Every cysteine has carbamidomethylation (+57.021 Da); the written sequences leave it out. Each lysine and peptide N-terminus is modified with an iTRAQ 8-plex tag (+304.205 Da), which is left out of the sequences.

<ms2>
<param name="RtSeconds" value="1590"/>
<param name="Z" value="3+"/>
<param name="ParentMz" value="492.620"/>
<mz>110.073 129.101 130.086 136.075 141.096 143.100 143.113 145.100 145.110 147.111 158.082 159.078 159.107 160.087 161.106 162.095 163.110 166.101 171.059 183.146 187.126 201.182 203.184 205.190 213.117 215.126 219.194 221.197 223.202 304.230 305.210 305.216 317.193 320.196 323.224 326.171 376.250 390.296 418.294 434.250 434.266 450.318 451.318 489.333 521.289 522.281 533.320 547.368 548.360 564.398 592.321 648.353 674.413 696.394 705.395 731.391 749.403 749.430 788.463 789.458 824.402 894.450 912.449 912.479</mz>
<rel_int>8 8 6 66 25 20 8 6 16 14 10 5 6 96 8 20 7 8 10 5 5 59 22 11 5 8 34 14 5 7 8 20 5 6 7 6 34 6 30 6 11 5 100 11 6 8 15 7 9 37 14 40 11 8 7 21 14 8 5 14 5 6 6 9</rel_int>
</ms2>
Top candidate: LDDTYIK (99%)
Mods: only the fixed ones; Molecular formula: C53[13C]14H110N14[15N]2O20; Bonds covered: 6 of 6; Source protein: DnaJ homolog subfamily C member 7 (Dnajc7, Q9QYI3); Location: 323-329
Fragment assignments: 451.318 y1, 564.398 y2, 418.294 b1, 533.320 b2, 648.353 b3, 749.403 b4, 912.449 b5, 547.368 y2-NH3, 731.391 b4-H2O, 894.450 b5-H2O, 390.296 a1, 136.075 imm(Y), 305.210 tag ion

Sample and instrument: Biological source: Mus musculus. Sample details: material: cultured fibroblast cells; time: 24 h treatment; medium: DMEM with 10% fetal bovine serum; mixed in run: normal NIH-3T3 and Ras-transformed NIH-3T3 cells treated with vehicle (DMSO), geldanamycin, PU-H71 or pochoxime A. Digestion protease: trypsin. Instrument of acquisition: TripleTOF 5600.